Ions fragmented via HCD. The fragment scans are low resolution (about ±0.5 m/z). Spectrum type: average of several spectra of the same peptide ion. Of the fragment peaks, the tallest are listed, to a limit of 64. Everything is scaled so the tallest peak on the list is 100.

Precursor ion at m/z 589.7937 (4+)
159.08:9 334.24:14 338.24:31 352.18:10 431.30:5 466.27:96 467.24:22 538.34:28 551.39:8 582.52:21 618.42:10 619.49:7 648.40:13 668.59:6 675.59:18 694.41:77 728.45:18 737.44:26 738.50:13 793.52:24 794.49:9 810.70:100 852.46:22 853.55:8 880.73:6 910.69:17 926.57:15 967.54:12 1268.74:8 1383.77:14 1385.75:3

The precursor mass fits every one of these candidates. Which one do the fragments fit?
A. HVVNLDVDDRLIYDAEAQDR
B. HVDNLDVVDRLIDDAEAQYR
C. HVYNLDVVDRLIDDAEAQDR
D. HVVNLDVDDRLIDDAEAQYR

Choose B, HVDNLDVVDRLIDDAEAQYR.

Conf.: 99%
Fragment annotation:
  810.70 b14++
  466.27 y3 or b4
  694.41 b6
  338.24 y2
  737.44 y6
  793.52 b7
  852.46 y7
  582.52 b10++
  728.45 b19+++
  675.59 y11++
  910.69 b16++
  334.24 b3-H2O
  738.50 y6 isotope
  648.40 y5-H2O
  967.54 y8
  352.18 b3
  794.49 b7 isotope
  853.55 y7 isotope
  551.39 a5
  880.73 y15-H2O++